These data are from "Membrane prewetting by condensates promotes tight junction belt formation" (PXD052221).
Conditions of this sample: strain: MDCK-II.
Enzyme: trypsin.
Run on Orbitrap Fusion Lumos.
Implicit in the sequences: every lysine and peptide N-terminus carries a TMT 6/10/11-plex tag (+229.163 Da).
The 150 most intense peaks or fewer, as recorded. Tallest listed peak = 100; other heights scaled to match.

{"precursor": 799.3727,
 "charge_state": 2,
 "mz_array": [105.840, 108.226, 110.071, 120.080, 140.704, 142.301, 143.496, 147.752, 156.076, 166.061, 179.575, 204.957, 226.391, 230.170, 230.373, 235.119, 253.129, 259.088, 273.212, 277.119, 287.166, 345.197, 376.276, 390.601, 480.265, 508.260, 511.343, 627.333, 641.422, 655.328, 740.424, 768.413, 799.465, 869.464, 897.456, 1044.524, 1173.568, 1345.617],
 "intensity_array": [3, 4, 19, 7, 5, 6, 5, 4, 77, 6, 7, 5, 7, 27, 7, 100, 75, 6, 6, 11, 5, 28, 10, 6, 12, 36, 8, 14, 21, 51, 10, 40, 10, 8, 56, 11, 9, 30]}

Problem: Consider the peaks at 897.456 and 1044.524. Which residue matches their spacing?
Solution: The spacing comes out at 147.068. That corresponds to phenylalanine (F), residue mass 147.068.

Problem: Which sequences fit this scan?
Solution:
#1 DYFLEFEGDPH (0.99)

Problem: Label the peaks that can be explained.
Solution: 235.119 (y2-H2O) | 156.076 (y1) | 253.129 (y2) | 897.456 (b5) | 655.328 (b3) | 768.413 (b4) | 508.260 (b2) | 1345.617 (b9) | 345.197 (b1) | 230.170 (intact tag) | 110.071 (immonium H) | 627.333 (a3) | 480.265 (a2) | 277.119 (int. EF) | 1044.524 (b6) | 1173.568 (b7) | 869.464 (a5) | 120.080 (immonium F)

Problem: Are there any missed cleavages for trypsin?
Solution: No missed sites.